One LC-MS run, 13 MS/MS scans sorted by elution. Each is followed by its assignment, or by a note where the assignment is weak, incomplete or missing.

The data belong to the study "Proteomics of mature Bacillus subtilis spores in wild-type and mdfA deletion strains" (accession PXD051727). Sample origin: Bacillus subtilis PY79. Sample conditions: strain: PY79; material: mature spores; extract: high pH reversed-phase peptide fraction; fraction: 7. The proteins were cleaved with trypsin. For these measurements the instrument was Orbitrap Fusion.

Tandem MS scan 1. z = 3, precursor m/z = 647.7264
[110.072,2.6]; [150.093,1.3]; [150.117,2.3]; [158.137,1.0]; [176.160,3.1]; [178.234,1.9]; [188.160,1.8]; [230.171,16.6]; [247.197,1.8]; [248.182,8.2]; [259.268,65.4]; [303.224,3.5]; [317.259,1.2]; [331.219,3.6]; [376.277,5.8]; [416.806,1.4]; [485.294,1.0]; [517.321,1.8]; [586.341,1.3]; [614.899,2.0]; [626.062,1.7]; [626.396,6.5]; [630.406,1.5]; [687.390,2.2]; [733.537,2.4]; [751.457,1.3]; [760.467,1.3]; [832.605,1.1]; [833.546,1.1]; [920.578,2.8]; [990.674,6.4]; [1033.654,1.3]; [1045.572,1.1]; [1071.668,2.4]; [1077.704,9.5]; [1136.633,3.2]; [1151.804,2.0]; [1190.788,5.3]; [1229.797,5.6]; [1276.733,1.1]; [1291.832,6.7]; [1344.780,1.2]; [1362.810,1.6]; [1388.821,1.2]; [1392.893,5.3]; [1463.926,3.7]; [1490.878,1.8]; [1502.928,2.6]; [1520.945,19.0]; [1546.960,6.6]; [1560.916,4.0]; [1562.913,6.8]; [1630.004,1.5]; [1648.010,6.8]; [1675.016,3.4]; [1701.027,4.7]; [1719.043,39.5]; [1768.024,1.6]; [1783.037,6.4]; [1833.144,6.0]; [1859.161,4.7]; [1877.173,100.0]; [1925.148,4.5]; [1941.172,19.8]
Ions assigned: 376.277 y1 +K[TMT6plex], 733.537 y2 +K[TMT6plex], 832.605 y3 +V, 416.806 y3²⁺, 990.674 y5 +GT, 1077.704 y6 +S, 1190.788 y7 +L, 1291.832 y8 +T, 1392.893 y9 +T, 1463.926 y10 +A, 331.219 b1 +[TMT6plex]-T, 1546.960 y11-CH4SO, 485.294 b3-CH4SO, 586.341 b4-CH4SO, 687.390 b5-CH4SO, 1045.572 b9-CH4SO, 303.224 a1, 626.396 precursor-CH4SO³⁺, 1941.172 precursor, 230.171 cleaved tag
Matches:
- [TMT6plex]-TM[Oxidation]ATTLSGTVK[TMT6plex]K[TMT6plex] (prob. 90%)
Taxon: Bacillus subtilis

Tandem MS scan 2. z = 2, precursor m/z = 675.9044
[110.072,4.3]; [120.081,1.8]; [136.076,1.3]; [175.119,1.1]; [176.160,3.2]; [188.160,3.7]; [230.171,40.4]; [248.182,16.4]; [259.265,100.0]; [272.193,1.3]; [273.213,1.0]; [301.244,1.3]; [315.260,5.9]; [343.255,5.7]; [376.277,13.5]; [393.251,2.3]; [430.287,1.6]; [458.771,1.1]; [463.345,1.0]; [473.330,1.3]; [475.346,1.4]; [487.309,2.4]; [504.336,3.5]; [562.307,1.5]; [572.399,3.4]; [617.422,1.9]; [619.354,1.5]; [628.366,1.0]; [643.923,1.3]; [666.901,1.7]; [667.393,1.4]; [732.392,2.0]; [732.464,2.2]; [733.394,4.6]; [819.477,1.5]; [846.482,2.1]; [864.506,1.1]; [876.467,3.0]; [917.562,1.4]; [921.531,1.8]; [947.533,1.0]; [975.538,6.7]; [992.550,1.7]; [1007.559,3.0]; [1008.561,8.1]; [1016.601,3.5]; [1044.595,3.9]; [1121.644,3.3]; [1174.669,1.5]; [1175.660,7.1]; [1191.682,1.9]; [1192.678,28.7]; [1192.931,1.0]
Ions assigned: 376.277 y1 +K[TMT6plex], 504.336 y2 +Q, 617.422 y3 +L, 343.255 b1 +[TMT6plex]-I, 430.287 b2 +S, 487.309 b3 +G, 732.392 b5 +MN, 315.260 a1, 230.171 cleaved tag, 733.394 b5 iso1
Matches:
- [TMT6plex]-ISGMNLQK[TMT6plex] at M+2 (prob. 85%)

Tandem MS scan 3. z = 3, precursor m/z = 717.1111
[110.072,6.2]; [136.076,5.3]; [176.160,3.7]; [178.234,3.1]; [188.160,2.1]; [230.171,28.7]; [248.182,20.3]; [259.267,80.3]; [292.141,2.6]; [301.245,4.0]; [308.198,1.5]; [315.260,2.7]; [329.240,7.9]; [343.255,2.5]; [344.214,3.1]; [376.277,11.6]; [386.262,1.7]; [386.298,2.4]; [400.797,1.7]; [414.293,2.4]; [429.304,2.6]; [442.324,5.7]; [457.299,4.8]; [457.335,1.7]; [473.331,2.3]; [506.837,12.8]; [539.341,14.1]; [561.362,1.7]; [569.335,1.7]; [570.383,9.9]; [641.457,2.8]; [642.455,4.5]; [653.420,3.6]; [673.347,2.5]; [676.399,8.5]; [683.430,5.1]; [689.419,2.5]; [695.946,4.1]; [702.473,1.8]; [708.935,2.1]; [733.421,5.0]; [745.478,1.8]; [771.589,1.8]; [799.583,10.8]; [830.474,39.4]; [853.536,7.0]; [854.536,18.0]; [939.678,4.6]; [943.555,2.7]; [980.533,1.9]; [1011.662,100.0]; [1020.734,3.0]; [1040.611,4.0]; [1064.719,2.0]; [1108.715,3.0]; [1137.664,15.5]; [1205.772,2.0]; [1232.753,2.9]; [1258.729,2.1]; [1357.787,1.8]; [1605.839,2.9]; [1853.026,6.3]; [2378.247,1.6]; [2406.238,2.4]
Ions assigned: 376.277 y1 +K[TMT6plex], 539.341 y2 +Y, 676.399 y3 +H, 733.421 y4 +G, 830.474 y5 +P, 943.555 y6 +I, 1040.611 y7 +P, 1137.664 y8 +P, 569.335 y8²⁺, 329.240 b1 +[TMT6plex]-V, 442.324 b2 +I, 799.583 b3 +K[TMT6plex], 1011.662 b5 +PD, 1108.715 b6 +P, 1205.772 b7 +P, 301.245 a1, 771.589 a3, 292.141 int PGH, 308.198 int PPI, 683.430 int IK[TMT6plex]PD, 110.072 H immonium, 136.076 Y immonium, 230.171 cleaved tag
Matches:
- [TMT6plex]-VIK[TMT6plex]PDPPIPGHYK[TMT6plex] at M+1 (prob. 99%)
Taxon: Bacillus subtilis

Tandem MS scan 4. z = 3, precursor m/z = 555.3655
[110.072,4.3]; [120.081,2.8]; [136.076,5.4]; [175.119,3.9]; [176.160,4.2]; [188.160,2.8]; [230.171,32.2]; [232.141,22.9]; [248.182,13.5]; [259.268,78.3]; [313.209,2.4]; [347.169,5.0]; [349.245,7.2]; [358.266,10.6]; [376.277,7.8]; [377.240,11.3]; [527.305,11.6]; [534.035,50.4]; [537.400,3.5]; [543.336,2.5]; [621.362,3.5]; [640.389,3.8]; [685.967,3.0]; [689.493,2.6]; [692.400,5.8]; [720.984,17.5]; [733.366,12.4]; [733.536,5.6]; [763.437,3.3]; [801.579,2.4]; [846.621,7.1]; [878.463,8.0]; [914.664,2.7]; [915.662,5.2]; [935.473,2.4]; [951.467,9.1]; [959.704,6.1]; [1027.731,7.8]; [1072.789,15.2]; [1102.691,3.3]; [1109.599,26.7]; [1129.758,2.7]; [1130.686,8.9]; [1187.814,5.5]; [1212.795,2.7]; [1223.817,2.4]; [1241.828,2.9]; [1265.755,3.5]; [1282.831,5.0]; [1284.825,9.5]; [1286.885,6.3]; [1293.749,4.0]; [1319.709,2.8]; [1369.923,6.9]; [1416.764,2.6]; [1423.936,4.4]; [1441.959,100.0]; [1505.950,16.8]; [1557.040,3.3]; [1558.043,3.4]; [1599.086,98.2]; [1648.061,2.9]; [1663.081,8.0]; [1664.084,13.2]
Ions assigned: 376.277 y1 +K[TMT6plex], 733.536 y2 +K[TMT6plex], 846.621 y3 +I, 959.704 y4 +I, 1072.789 y5 +I, 1187.814 y6 +D, 1286.885 y7 +V, 358.266 y1-H2O, 527.305 b3-CH4SO, 640.389 b4-CH4SO, 1223.817 b7-CH4SO, 1663.081 precursor, 230.171 cleaved tag, 1664.084 precursor iso1
Matches:
- [TMT6plex]-M[Oxidation]VDIIIK[TMT6plex]K[TMT6plex] at M+1 (prob. 90%)
Taxon: Bacillus subtilis

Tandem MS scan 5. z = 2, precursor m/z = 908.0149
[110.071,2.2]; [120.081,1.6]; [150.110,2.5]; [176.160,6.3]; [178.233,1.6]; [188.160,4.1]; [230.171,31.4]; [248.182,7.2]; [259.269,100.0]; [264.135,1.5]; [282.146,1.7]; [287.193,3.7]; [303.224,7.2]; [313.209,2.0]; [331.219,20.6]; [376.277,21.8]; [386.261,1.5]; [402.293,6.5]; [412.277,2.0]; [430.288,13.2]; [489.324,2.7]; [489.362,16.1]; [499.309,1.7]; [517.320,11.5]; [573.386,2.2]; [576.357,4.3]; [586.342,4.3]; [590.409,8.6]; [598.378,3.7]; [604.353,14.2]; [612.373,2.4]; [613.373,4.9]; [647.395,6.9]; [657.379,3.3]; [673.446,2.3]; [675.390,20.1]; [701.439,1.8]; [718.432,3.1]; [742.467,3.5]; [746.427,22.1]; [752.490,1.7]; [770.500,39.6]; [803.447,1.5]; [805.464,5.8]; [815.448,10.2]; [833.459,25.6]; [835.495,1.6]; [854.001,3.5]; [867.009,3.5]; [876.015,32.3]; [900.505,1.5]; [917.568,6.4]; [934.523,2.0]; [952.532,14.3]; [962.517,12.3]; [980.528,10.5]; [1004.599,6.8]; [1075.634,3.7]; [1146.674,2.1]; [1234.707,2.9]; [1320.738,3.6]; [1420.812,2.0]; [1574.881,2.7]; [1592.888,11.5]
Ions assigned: 376.277 y1 +K[TMT6plex], 489.362 y2 +L, 590.409 y3 +T, 331.219 b1 +[TMT6plex]-T, 430.288 b2 +V, 517.320 b3 +S, 604.353 b4 +S, 675.390 b5 +A, 746.427 b6 +A, 833.459 b7 +S, 980.528 b8 +F, 573.386 y3-NH3, 673.446 y4-CH4SO, 770.500 y5-CH4SO, 917.568 y6-CH4SO, 1004.599 y7-CH4SO, 1075.634 y8-CH4SO, 1146.674 y9-CH4SO, 1320.738 y11-CH4SO, 412.277 b2-H2O, 499.309 b3-H2O, 586.342 b4-H2O, 657.379 b5-H2O, 815.448 b7-H2O, 962.517 b8-H2O, 303.224 a1, 402.293 a2, 489.324 a3, 576.357 a4, 647.395 a5, 718.432 a6, 805.464 a7, 952.532 a8, 120.081 F immonium, 230.171 cleaved tag
Matches:
- [TMT6plex]-TVSSAASFPM[Oxidation]TLK[TMT6plex] at M+1 (prob. 95%)
Taxon: Bacillus subtilis

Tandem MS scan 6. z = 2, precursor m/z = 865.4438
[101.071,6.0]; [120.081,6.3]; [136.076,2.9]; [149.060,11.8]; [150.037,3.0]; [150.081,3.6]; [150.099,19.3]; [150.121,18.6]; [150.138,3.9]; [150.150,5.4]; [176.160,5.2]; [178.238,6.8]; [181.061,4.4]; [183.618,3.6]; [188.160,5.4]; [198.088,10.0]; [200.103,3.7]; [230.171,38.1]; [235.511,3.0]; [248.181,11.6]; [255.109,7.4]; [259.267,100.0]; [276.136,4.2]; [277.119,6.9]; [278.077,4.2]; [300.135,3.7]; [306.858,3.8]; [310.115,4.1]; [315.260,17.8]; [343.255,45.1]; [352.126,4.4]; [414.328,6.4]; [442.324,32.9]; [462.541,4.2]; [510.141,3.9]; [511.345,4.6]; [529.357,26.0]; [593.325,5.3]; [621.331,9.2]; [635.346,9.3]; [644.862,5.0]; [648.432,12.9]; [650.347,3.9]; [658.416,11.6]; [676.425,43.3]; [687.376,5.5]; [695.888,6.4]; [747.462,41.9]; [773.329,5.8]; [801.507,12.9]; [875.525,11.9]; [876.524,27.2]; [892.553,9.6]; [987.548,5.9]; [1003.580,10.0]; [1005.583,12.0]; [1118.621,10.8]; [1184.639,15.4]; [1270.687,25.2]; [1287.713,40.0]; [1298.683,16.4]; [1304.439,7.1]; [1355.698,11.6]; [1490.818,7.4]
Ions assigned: 343.255 b1 +[TMT6plex]-L, 442.324 b2 +V, 529.357 b3 +S, 676.425 b4 +F, 747.462 b5 +A, 875.525 b6 +Q, 1003.580 b7 +Q, 276.136 y2-H2O, 277.119 y2-NH3, 511.345 b3-H2O, 658.416 b4-H2O, 315.260 a1, 414.328 a2, 648.432 a4, 101.071 Q immonium, 120.081 F immonium, 230.171 cleaved tag, 876.524 b6 iso1
Matches:
- [TMT6plex]-LVSFAQQQMGGGQF at M+3 (prob. 95%)
Taxon: Bacillus subtilis

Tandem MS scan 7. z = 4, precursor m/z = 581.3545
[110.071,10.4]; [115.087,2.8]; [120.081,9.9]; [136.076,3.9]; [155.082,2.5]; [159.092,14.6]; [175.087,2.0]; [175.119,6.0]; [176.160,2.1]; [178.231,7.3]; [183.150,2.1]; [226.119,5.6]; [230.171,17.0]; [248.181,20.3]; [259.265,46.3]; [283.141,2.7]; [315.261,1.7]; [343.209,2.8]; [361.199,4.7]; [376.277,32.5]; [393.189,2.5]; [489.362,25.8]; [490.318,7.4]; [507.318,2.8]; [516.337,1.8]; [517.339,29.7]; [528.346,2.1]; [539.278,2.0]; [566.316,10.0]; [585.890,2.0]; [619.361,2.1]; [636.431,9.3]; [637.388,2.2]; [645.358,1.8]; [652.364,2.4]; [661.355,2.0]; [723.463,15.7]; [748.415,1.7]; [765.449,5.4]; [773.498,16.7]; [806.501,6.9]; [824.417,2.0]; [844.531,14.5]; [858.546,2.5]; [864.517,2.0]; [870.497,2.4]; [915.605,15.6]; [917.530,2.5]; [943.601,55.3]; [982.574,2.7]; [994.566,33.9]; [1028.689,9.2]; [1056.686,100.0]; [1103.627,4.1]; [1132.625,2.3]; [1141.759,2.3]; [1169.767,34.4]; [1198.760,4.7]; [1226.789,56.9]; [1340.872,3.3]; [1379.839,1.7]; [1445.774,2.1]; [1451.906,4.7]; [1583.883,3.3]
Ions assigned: 376.277 y1 +K[TMT6plex], 489.362 y2 +L, 636.431 y3 +F, 723.463 y4 +S, 870.497 y5 +M[Oxidation], 773.498 b3 +[TMT6plex]-K[TMT6plex]AD, 844.531 b4 +A, 943.601 b5 +V, 1056.686 b6 +L, 1169.767 b7 +I, 1226.789 b8 +G, 1451.906 b10 +PQ, 806.501 y5-CH4SO, 915.605 a5, 1028.689 a6, 155.082 int GP, 226.119 int PQ, 283.141 int GPQ, 120.081 F immonium, 230.171 cleaved tag
Matches:
- [TMT6plex]-K[TMT6plex]ADAVLIGPQM[Oxidation]SFLK[TMT6plex] at M+1 (prob. 99%)
Taxon: Bacillus subtilis

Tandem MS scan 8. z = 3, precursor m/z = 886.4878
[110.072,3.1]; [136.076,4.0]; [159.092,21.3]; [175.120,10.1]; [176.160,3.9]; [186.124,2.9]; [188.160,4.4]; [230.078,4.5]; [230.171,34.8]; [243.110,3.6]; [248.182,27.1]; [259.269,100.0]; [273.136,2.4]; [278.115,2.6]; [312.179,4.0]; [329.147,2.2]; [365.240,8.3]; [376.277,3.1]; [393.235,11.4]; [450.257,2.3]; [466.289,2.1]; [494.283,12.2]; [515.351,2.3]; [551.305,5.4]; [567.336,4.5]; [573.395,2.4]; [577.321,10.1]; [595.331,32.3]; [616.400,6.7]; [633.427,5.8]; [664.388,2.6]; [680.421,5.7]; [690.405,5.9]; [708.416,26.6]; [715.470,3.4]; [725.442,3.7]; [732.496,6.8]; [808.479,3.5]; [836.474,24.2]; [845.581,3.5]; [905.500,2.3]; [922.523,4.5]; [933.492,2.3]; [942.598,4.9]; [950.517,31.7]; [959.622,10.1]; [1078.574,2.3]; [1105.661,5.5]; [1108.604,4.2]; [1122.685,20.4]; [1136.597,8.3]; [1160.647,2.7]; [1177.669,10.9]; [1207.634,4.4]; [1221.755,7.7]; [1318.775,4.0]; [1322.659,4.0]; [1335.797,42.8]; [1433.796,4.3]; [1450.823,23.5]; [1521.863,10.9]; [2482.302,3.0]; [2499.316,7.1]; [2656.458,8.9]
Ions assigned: 175.120 y1 +R, 633.427 y3 +TK[TMT6plex], 732.496 y4 +V, 845.581 y5 +L, 959.622 y6 +N, 1122.685 y7 +Y, 1221.755 y8 +V, 1335.797 y9 +N, 1450.823 y10 +N[Deamidated], 1521.863 y11 +A, 393.235 b1 +[TMT6plex]-Y, 494.283 b2 +T, 595.331 b3 +T, 708.416 b4 +I, 836.474 b5 +Q, 950.517 b6 +N, 1136.597 b7 +W, 1207.634 b8 +A, 1322.659 b9 +N[Deamidated], 515.351 y2-NH3, 616.400 y3-NH3, 715.470 y4-NH3, 942.598 y6-NH3, 1105.661 y7-NH3, 1318.775 y9-NH3, 1433.796 y10-NH3, 577.321 b3-H2O, 690.405 b4-H2O, 933.492 b6-NH3, 365.240 a1, 466.289 a2, 567.336 a3, 680.421 a4, 808.479 a5, 922.523 a6, 1108.604 a7, 230.078 int N[Deamidated]N, 243.110 int QN, 278.115 int YN, 329.147 int N[Deamidated]NV, 136.076 Y immonium, 159.092 W immonium, 230.171 cleaved tag
Matches:
- [TMT6plex]-YTTIQNWAN[Deamidated]NVYNLVTK[TMT6plex]R (prob. 99%)
Taxon: Bacillus subtilis

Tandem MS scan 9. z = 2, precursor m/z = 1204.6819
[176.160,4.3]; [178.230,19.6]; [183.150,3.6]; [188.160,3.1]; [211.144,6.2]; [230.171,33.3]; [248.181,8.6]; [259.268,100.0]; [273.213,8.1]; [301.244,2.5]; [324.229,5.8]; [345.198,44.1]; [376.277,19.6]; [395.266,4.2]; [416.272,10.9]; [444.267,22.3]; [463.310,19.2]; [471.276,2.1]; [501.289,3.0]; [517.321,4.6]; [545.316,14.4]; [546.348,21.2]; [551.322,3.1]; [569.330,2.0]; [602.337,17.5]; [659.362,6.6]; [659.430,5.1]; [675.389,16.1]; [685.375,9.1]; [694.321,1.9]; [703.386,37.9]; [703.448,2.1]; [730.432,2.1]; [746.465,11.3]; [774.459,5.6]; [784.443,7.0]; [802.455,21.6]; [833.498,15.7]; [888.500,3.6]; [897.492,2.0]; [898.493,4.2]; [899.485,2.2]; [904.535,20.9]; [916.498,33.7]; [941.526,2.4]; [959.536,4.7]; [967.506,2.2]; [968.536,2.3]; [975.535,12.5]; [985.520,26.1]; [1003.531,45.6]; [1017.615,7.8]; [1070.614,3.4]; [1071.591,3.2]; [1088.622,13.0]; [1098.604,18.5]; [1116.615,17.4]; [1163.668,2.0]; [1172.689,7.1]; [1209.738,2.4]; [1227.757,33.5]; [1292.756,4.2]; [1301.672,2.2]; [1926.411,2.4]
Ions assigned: 376.277 y1 +K[TMT6plex], 463.310 y2 +S, 897.492 y6, 968.536 y7 +A, 345.198 b1 +[TMT6plex]-D, 444.267 b2 +V, 545.316 b3 +T, 602.337 b4 +G, 703.386 b5 +T, 802.455 b6 +V, 916.498 b7 +N, 1003.531 b8 +S, 1116.615 b9 +I, 546.348 y3-CH4SO, 659.430 y4-CH4SO, 746.465 y5-CH4SO, 833.498 y6-CH4SO, 904.535 y7-CH4SO, 1017.615 y8-CH4SO, 1227.757 y10-CH4SO, 685.375 b5-H2O, 784.443 b6-H2O, 898.493 b7-H2O, 985.520 b8-H2O, 1098.604 b9-H2O, 416.272 a2, 517.321 a3, 675.389 a5, 774.459 a6, 888.500 a7, 975.535 a8, 1088.622 a9, 183.150 int IP-CO, 211.144 int IP, 324.229 int IPL, 395.266 int PLIA, 569.330 int PLIASS, 230.171 cleaved tag
Matches:
- [TMT6plex]-DVTGTVNSIPLIASSIM[Oxidation]SK[TMT6plex] at M+1 (prob. 99%)
Taxon: Bacillus subtilis

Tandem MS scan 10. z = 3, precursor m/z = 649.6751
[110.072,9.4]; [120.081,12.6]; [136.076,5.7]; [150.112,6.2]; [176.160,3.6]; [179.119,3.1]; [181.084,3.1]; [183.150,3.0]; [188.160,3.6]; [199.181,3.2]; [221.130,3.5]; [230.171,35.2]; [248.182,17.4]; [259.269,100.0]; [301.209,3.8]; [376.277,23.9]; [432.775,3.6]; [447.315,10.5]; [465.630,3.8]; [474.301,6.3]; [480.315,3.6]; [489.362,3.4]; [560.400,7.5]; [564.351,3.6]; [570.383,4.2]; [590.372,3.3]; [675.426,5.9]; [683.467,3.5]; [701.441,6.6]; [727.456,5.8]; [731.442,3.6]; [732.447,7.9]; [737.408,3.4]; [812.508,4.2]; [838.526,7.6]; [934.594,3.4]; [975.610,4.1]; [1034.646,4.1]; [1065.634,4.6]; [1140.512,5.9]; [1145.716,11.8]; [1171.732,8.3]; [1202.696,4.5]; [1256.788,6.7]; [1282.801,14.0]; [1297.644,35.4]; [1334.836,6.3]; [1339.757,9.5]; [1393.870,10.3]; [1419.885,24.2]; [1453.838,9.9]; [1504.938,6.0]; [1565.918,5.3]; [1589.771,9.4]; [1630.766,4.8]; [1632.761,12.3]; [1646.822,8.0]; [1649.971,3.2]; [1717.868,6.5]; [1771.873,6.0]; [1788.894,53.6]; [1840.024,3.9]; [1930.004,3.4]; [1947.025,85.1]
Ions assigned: none
Matches: no reliable match

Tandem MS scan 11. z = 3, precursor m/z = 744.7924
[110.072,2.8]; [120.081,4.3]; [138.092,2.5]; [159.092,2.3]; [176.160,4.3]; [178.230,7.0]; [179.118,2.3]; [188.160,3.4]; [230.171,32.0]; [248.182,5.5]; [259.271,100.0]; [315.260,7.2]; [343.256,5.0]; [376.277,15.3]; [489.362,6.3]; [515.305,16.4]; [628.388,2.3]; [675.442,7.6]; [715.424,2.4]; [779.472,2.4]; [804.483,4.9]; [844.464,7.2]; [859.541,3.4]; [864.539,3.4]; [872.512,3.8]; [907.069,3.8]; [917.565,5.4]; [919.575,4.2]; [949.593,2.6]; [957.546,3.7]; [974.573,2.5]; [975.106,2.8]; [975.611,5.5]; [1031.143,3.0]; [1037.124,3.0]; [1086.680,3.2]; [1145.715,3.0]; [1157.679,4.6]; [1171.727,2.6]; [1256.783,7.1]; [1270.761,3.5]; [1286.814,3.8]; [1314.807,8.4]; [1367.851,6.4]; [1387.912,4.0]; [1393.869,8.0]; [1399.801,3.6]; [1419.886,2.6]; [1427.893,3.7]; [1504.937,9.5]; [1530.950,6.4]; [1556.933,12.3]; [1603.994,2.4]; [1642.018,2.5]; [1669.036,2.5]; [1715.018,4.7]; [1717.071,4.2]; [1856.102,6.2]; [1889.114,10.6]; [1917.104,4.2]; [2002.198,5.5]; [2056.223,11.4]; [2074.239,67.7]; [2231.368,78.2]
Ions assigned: 376.277 y1 +K[TMT6plex], 489.362 y2 +L, 675.442 y3 +W, 804.483 y4 +E, 917.565 y5 +L, 1387.912 y7 +LK[TMT6plex], 1603.994 y9 +SE, 1717.071 y10 +L, 1889.114 y12 +GD, 343.256 b1 +[TMT6plex]-I, 515.305 b3 +GD, 628.388 b4 +L, 715.424 b5 +S, 844.464 b6 +E, 957.546 b7 +L, 1314.807 b8 +K[TMT6plex], 1427.893 b9 +L, 1556.933 b10 +E, 1856.102 b12 +WL, 315.260 a1, 1286.814 a8, 2231.368 precursor, 159.092 W immonium, 230.171 cleaved tag
Matches:
- [TMT6plex]-IGDLSELK[TMT6plex]LEWLK[TMT6plex] at M+1 (prob. 99%)
Taxon: Bacillus subtilis

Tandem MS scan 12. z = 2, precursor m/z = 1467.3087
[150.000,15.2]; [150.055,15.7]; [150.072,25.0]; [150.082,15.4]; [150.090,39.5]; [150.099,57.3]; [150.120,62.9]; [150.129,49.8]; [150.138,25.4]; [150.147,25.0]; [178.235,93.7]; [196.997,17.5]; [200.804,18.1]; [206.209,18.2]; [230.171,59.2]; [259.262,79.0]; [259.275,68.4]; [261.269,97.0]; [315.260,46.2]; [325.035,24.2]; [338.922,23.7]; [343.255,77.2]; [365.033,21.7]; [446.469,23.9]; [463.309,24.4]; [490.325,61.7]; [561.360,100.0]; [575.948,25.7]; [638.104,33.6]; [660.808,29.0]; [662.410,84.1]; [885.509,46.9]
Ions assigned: 463.309 y2 +SK[TMT6plex], 343.255 b1 +[TMT6plex]-I, 490.325 b2 +F, 561.360 b3 +A, 662.410 b4 +T, 315.260 a1, 230.171 cleaved tag
Matches:
- [TMT6plex]-IFATPETLTGSLGVIM[Oxidation]ESVNYSK[TMT6plex] at M+2 (prob. 60%)

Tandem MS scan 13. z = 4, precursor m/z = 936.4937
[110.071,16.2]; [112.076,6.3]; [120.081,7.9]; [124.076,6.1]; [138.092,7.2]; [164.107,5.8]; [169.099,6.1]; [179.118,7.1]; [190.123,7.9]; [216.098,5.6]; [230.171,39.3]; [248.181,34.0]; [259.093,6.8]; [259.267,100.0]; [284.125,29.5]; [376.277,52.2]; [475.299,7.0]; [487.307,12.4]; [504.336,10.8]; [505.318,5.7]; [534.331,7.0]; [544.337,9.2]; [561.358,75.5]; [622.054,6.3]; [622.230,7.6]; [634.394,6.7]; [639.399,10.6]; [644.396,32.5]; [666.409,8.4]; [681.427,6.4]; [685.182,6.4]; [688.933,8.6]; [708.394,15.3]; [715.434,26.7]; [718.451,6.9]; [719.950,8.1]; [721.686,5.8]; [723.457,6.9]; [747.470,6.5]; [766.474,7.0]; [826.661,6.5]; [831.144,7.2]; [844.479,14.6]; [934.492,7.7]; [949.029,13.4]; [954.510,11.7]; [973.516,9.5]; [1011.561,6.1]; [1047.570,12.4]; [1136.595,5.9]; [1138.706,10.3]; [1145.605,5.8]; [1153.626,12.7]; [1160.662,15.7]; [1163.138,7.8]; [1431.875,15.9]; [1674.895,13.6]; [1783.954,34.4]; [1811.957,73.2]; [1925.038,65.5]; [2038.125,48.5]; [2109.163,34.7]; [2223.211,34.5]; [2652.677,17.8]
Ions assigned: 376.277 y1 +K[TMT6plex], 504.336 y2 +Q, 561.358 y3 +G, 708.394 y4 +M[Oxidation], 1136.595 y8, 934.492 b6, 1047.570 b7 +L, 1160.662 b8 +L, 1674.895 b13, 1811.957 b14 +H, 1925.038 b15 +L, 2038.125 b16 +L, 2109.163 b17 +A, 2223.211 b18 +N, 487.307 y2-NH3, 544.337 y3-NH3, 644.396 y4-CH4SO, 715.434 y5-CH4SO, 844.479 y6-CH4SO, 973.516 y7-CH4SO, 954.510 b15-NH3²⁺, 1153.626 b19-H2O²⁺, 216.098 a2, 1783.954 a14, 169.099 int PA, 259.093 int EE, 284.125 int PAD, 110.071 H immonium, 120.081 F immonium, 230.171 cleaved tag
Matches:
- NEGFK[TMT6plex]ELLNTLADHLLANTPADVEEAM[Oxidation]GQK[TMT6plex] (prob. 90%)
Taxon: Bacillus subtilis